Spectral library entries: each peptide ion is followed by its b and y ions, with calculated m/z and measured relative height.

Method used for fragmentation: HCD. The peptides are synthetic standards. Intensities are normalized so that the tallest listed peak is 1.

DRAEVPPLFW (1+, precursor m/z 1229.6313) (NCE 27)
    343.172/0.030 (b3)
    472.215/0.230 (b4)
    562.302/0.030 (y4)
    571.283/0.540 (b5)
    659.355/1.000 (y5)
    878.473/0.060 (b8)
    1025.542/0.290 (b9)
    1114.604/0.930 (y9)

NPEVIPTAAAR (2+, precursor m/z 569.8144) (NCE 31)
    175.119/0.050 (y1)
    212.103/0.180 (b2)
    293.669/0.060 (y6 2+)
    341.146/0.180 (b3)
    440.214/0.210 (b4)
    489.278/0.010 (y5)
    512.793/0.090 (y10 2+)
    553.298/0.060 (b5)
    586.331/1.000 (y6)
    699.415/0.390 (y7)
    798.483/0.320 (y8)
    927.526/0.110 (y9)

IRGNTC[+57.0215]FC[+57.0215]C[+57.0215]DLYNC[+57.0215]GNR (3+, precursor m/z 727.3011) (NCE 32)
    175.119/0.140 (y1)
    270.192/0.070 (b2)
    271.656/0.030 (b5 2+)
    289.162/0.040 (y2)
    310.632/0.010 (y5 2+)
    327.214/0.010 (b3)
    346.183/0.150 (y3)
    351.671/0.040 (b6 2+)
    392.164/0.030 (y6 2+)
    425.205/0.050 (b7 2+)
    441.257/0.090 (b4)
    505.221/0.030 (b8 2+)
    506.214/0.330 (y4)
    542.305/0.130 (b5)
    620.257/0.780 (y5)
    642.750/0.070 (b10 2+)
    666.250/0.020 (y10 2+)
    702.335/0.420 (b6)
    783.320/1.000 (y6)
    849.404/0.440 (b7)
    896.404/0.360 (y7)
    1009.434/0.180 (b8)
    1011.431/0.330 (y8)
    1169.465/0.010 (b9)
    1171.462/0.320 (y9)
    1284.492/0.340 (b10)
    1331.493/0.130 (y10)
    1397.576/0.060 (b11)
    1478.561/0.010 (y11)

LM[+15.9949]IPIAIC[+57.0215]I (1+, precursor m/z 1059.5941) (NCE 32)
    261.127/1.000 (b2)
    292.133/0.361 (y2)
    374.211/0.506 (b3)
    405.217/0.084 (y3)
    471.264/0.181 (b4)
    476.254/0.048 (y4)
    584.348/0.084 (b5)
    655.385/0.518 (b6)
    686.391/0.385 (y6)
    768.469/0.084 (b7)
    799.475/0.060 (y7)

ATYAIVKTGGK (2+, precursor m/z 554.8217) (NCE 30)
    173.092/0.220 (b2)
    204.134/0.030 (y2)
    261.156/0.040 (y3)
    336.155/0.210 (b3)
    351.729/0.080 (y7 2+)
    362.203/0.160 (y4)
    387.248/0.150 (y8 2+)
    407.193/0.430 (b4)
    468.779/1.000 (y9 2+)
    490.298/0.250 (y5)
    519.303/0.240 (y10 2+)
    520.277/0.080 (b5)
    589.367/0.760 (y6)
    619.345/0.040 (b6)
    702.451/0.750 (y7)
    773.488/0.730 (y8)
    936.551/0.490 (y9)

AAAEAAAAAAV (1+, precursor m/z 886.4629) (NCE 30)
    214.119/0.170 (b3)
    343.161/0.240 (b4)
    414.198/0.460 (b5)
    485.235/0.730 (b6)
    556.273/1.000 (b7)
    627.310/0.860 (b8)
    698.347/0.460 (b9)
    769.384/0.070 (b10)

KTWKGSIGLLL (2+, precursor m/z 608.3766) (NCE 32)
    132.102/0.130 (y1)
    230.150/0.060 (b2)
    245.186/0.490 (y2)
    401.235/0.030 (b7 2+)
    416.229/0.080 (b3)
    429.745/0.050 (b8 2+)
    486.287/0.300 (b9 2+)
    542.829/0.170 (b10 2+)
    544.324/0.120 (b4)
    601.346/0.040 (b5)
    688.378/0.060 (b6)
    800.524/0.050 (y8)
    801.462/0.130 (b7)
    858.483/0.250 (b8)
    971.567/1.000 (b9)
    986.603/0.080 (y9)
    1084.651/0.150 (b10)
    1087.651/0.080 (y10)

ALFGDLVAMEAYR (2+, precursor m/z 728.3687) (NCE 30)
    175.119/0.070 (y1)
    185.128/0.280 (b2)
    332.197/0.050 (b3)
    338.182/0.050 (y2)
    409.219/0.100 (y3)
    504.245/0.110 (b5)
    538.262/0.140 (y4)
    617.329/0.060 (b6)
    669.302/0.270 (y5)
    716.398/0.030 (b7)
    740.340/1.000 (y6)
    787.435/0.020 (b8)
    839.408/0.600 (y7)
    952.492/0.250 (y8)
    1067.519/0.170 (y9)
    1124.541/0.550 (y10)
    1271.609/0.320 (y11)

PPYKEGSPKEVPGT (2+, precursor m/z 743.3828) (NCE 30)
    274.140/1.000 (y3)
    373.208/0.110 (y4)
    486.271/0.070 (b4)
    492.761/0.040 (b9 2+)
    557.282/0.140 (b10 2+)
    606.817/0.590 (b11 2+)
    655.343/0.110 (b12 2+)
    683.854/0.220 (b13 2+)
    694.856/0.090 (y13 2+)
    759.367/0.040 (b7)
    984.515/0.040 (b9)
    1113.557/0.140 (b10)
    1128.589/0.030 (y11)
    1212.626/0.660 (b11)

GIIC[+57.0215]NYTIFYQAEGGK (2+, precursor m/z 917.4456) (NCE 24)
    171.113/0.120 (b2)
    204.134/0.060 (y2)
    261.156/0.310 (y3)
    284.197/0.220 (b3)
    390.198/0.170 (y4)
    444.228/0.060 (b4)
    461.235/0.210 (y5)
    589.294/0.250 (y6)
    721.334/0.160 (b6)
    752.357/0.460 (y7)
    775.851/0.230 (y13 2+)
    822.381/0.090 (b7)
    832.393/0.160 (y14 2+)
    899.426/1.000 (y8)
    935.466/0.120 (b8)
    1012.510/0.490 (y9)
    1082.534/0.040 (b9)
    1113.557/0.910 (y10)
    1276.621/0.440 (y11)
    1373.656/0.080 (b11)
    1390.664/0.470 (y12)
    1550.694/0.350 (y13)

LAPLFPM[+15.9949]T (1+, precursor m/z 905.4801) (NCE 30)
    185.128/0.010 (b2)
    267.101/0.070 (y2)
    282.181/0.080 (b3)
    364.154/1.000 (y3)
    395.265/0.060 (b4)
    511.222/0.150 (y4)
    542.334/0.060 (b5)
    721.359/0.130 (y6)

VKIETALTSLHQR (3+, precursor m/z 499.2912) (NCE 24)
    228.171/0.233 (b2)
    303.178/0.067 (y2)
    341.255/0.067 (b3)
    371.204/0.067 (y6 2+)
    440.236/0.133 (y3)
    463.264/0.033 (y8 2+)
    513.788/0.167 (y9 2+)
    553.320/0.033 (y4)
    578.309/0.233 (y10 2+)
    634.852/1.000 (y11 2+)
    640.353/0.300 (y5)
    642.382/0.033 (b6)
    698.899/0.067 (y12 2+)
    741.400/0.100 (y6)

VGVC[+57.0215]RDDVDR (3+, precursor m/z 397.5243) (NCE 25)
    157.097/0.030 (b2)
    175.119/0.040 (y1)
    389.214/0.030 (y3)
    468.204/0.110 (y7 2+)
    517.738/0.160 (y8 2+)
    546.249/1.000 (y9 2+)